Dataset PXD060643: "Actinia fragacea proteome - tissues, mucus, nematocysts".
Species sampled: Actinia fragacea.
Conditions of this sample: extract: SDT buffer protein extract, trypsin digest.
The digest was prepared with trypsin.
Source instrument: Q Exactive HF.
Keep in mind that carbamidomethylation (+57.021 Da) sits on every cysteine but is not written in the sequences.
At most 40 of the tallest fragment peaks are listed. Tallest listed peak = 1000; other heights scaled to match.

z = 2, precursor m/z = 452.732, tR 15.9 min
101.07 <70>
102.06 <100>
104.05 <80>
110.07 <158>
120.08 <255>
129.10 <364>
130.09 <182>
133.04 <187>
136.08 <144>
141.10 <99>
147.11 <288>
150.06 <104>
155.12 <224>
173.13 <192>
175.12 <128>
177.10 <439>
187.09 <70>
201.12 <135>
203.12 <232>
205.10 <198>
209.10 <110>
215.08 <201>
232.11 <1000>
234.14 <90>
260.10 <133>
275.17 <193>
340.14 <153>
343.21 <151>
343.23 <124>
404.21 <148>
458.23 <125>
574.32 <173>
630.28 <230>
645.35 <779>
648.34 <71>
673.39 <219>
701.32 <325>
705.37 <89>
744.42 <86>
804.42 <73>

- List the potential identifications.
  CVAGLEGAK 99%

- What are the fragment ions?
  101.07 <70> none
102.06 <100> imm E
104.05 <80> none
110.07 <158> none
120.08 <255> none
129.10 <364> y1-H2O
130.09 <182> y1-NH3
133.04 <187> a1
136.08 <144> none
141.10 <99> none
147.11 <288> y1
150.06 <104> none
155.12 <224> none
173.13 <192> none
175.12 <128> none
177.10 <439> none
187.09 <70> none
201.12 <135> y2-NH3
203.12 <232> none
205.10 <198> none
209.10 <110> none
215.08 <201> none
232.11 <1000> a2
234.14 <90> none
260.10 <133> b2
275.17 <193> y3
340.14 <153> none
343.21 <151> none
343.23 <124> none
404.21 <148> y4
458.23 <125> none
574.32 <173> y6
630.28 <230> none
645.35 <779> y7
648.34 <71> none
673.39 <219> none
701.32 <325> none
705.37 <89> none
744.42 <86> y8
804.42 <73> none

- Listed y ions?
  y1, y3, y4, y6, y7 and y8.

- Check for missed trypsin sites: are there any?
  Zero.

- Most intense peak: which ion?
  Peak m/z 232.11 -> a2: the first 2 residues (CV), charge 1+, minus CO.

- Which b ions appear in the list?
  b2.